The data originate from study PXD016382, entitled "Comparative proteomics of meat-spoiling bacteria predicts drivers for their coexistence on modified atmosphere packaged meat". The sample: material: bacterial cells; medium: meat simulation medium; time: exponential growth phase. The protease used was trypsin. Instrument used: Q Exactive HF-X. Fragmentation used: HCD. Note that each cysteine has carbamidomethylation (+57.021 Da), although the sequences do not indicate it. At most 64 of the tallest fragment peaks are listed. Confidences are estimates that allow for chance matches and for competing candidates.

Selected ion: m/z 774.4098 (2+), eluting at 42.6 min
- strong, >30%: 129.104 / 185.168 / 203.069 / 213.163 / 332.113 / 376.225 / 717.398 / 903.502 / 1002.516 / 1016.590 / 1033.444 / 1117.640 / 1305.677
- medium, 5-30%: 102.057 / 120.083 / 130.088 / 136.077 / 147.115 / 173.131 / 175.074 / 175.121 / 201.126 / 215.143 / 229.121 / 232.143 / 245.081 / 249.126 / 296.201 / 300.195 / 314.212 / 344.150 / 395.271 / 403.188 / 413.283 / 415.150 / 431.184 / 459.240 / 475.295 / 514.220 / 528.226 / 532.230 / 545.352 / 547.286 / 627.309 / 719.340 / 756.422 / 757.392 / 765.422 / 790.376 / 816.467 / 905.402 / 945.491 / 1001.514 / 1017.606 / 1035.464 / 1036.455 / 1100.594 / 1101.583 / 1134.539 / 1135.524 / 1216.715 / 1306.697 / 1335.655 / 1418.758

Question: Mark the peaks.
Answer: 147.115 (y1 +K); 376.225 (y3 +TQ); 475.295 (y4 +V); 717.398 (y6 +NQ); 816.467 (y7 +V); 903.502 (y8 +S); 1016.590 (y9 +I); 1117.640 (y10 +T); 1216.715 (y11 +V); 203.069 (b2 +SD); 332.113 (b3 +E); 431.184 (b4 +V); 532.230 (b5 +T); 129.104 (y1-H2O); 130.088 (y1-NH3); 514.220 (b5-H2O); 627.309 (b6-H2O); 175.074 (a2); 403.188 (a4); 173.131 (VT-CO internal); 201.126 (VT internal); 215.143 (TI internal); 229.121 (EV internal); 245.081 (DE internal); 296.201 (VTI-H2O internal); 300.195 (ISV internal); 314.212 (VTI internal); 344.150 (DEV internal); 102.057 (E immonium)

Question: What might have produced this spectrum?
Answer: SDEVTISVNQVTQK
Posterior probability: 0.99